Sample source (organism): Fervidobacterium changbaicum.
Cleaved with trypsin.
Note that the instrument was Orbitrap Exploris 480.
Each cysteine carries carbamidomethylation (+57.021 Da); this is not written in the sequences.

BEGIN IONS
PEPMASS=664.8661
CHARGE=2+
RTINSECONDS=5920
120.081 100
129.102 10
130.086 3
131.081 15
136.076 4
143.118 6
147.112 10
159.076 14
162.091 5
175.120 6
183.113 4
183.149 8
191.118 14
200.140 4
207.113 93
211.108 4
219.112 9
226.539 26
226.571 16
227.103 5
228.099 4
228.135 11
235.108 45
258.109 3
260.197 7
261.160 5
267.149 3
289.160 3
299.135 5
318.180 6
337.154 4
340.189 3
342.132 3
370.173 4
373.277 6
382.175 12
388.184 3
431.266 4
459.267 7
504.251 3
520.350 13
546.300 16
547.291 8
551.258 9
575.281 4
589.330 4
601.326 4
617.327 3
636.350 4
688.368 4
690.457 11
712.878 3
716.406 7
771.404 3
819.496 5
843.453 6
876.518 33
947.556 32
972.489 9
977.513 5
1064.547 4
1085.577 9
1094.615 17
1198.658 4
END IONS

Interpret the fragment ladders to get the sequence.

Precursor m/z = 664.8661, charge = 2+, neutral mass = 1327.718 Da.

y ladder from the C-terminus, baseline water + proton = 19.018:
y1 147.112: +128.094 = K
y2 260.197: +113.085 = L/I
y3 373.277: +113.080 = L/I
y4 520.350: +147.073 = F
y6 690.457: +170.107 = a gap that may be A + V, or G + L/I (this step gives no order)
y7 819.496: +129.039 = E
y8 876.518: +57.022 = G
y9 947.556: +71.038 = A
y10 1094.615: +147.059 = F
From the last y ion to the whole peptide (MH+): 234.11 = a gap that may be A + Y, or F + S, or H + P (this step gives no order)

b ladder (N-terminus first), start = proton (1.007):
b2 235.108: +234.101 = a gap that may be A + Y, or F + S, or H + P (this step gives no order)
b3 382.175: +147.067 = F

These singly charged ions give only part of the sequence: [234.101]FAGE[170.107]FLLK. Each L may be isoleucine.

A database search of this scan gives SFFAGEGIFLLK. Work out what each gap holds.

The gap of 234.101 is SF, calculated 234.100.
The gap of 170.107 is GI, calculated 170.106.
The whole peptide comes to 1327.718 Da, against 1327.718 measured.

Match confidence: 0.99
What each peak is:
ion	m/z
imm F	120.081
y1-H2O+	129.102
y1-NH3+	130.086
y1+	147.112
FA-CO internal	191.118
a2+	207.113
FA internal	219.112
b2+	235.108
AGE internal	258.109
y2+	260.197
IF internal	261.160
GIF internal	318.180
y3+	373.277
b3+	382.175
GIFL internal	431.266
y4+	520.350
y6+	690.457
y7+	819.496
y8+	876.518
y9+	947.556
y10+	1094.615